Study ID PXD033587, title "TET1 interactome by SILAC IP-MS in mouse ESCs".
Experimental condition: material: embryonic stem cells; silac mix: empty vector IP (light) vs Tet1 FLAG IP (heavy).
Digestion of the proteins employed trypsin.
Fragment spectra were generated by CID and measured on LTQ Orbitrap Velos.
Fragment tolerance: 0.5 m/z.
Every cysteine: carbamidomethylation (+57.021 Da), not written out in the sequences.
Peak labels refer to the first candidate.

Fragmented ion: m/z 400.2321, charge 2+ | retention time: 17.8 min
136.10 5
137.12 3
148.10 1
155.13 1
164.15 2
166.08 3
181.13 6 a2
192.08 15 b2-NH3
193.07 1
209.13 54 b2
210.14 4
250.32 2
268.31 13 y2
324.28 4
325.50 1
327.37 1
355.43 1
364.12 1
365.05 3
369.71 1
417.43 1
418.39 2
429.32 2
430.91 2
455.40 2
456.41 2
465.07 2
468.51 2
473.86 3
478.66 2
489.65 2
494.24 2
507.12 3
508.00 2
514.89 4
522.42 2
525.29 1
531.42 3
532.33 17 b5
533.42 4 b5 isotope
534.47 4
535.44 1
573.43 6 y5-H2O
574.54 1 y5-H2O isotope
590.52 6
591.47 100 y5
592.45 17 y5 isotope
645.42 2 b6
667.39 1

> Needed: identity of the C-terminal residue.
Residue: lysine (K).

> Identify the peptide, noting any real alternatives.
AHPPELK[+8.0142]
Estimated confidence: 99%
Alternative assignments: nothing close